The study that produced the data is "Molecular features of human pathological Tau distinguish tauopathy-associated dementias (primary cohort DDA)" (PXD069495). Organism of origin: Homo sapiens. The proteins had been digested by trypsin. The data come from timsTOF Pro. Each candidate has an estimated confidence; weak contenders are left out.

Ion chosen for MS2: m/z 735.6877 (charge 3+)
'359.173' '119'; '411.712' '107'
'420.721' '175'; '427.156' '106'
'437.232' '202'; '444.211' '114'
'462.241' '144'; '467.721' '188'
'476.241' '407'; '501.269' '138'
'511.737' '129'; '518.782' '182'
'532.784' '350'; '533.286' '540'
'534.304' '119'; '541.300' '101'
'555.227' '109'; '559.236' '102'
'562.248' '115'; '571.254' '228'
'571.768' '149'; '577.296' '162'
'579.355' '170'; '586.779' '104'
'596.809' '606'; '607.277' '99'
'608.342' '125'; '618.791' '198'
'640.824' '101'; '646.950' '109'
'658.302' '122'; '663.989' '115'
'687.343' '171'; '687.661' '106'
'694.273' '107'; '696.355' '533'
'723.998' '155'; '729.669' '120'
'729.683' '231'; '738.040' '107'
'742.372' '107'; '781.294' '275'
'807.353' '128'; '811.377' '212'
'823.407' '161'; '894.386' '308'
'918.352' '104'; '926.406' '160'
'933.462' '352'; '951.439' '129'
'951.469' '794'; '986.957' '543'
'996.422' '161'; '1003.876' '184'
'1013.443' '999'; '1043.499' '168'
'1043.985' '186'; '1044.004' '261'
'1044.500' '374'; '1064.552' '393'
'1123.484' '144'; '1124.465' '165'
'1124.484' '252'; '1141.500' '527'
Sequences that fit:
1) WLHGLESQIQSDDYGKDLT | 99%
Mods: none
Elemental formula: C97H145N25O34
Calculated monoisotopic mass: 2204.0386 Da
Matched intensity: 60%
Cleavages seen: 10 of 18
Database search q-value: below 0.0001
Order not shown by the fragments: W1-H3, G4-S7, Y14-D17
Fragment ions: {"696.355": "y6", "811.377": "y7", "926.406": "y8", "1013.443": "y9", "1141.500": "y10", "571.254": "y10^2", "437.232": "b3", "823.407": "b7", "951.469": "b8", "476.241": "b8^2", "1064.552": "b9", "532.784": "b9^2", "596.809": "b10^2", "986.957": "b17^2", "1043.499": "b18^2", "996.422": "y9-NH3", "1123.484": "y10-H2O", "1124.465": "y10-NH3", "562.248": "y10-H2O^2", "618.791": "y11-H2O^2", "933.462": "b8-H2O", "467.721": "b8-NH3^2", "729.683": "p-H2O^3", "444.211": "int. IQSD", "1044.004": "b18^2 isotope", "1044.500": "b18^2 2nd isotope"}